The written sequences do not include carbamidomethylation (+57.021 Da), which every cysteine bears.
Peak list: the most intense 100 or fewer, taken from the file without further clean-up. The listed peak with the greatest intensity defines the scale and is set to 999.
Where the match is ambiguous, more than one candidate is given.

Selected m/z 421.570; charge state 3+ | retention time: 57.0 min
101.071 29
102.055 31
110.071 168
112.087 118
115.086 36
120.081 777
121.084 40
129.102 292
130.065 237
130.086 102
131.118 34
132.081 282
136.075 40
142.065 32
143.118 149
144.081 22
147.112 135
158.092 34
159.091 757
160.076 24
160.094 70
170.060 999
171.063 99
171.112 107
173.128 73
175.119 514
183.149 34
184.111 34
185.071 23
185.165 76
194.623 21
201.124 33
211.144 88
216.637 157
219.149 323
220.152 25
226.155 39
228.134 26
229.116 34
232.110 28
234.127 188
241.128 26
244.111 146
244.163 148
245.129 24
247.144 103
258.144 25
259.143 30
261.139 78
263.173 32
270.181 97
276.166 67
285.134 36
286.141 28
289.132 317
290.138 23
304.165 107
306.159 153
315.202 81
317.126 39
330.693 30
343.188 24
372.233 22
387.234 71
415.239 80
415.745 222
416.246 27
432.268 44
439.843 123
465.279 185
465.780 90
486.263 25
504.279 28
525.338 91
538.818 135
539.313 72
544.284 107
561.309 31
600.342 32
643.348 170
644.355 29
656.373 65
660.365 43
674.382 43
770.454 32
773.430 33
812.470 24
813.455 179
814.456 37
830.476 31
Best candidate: WFVGLVETRR - probable
Modified residues: none
Theoretical neutral mass: 1261.6931 Da
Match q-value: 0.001
Neutral mass: 1261.688 Da
Peak labels: 120.081: immonium F, 159.091: immonium W, 175.119: y(1), 415.745: y(7)++, 465.279: y(8)++, 813.455: y(7)-NH3, 643.348: y(5)-NH3, 216.637: y(3)++, 306.159: a(2), 538.818: y(9)++, 112.087: immonium R-NH3, 544.284: y(4)-NH3, 304.165: int FVG, 270.181: int VGL, 465.780: y(8)++ isotope, 415.239: y(3)-NH3, 387.234: y(6)++, 160.094: immonium W isotope, 432.268: y(3), 121.084: immonium F isotope, 814.456: y(7)-NH3 isotope, 158.092: y(1)-NH3, 561.309: y(4), 102.055: immonium E, 830.476: y(7), 330.693: y(5)++, 644.355: y(5)-NH3 isotope, 416.246: y(7)++ isotope, 486.263: int VETR, 812.470: y(7)-H2O

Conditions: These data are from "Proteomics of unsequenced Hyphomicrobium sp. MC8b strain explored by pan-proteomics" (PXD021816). The specimen is from Hyphomicrobium sp. MC8b. Digestion protease: trypsin. Source instrument: Q Exactive HF.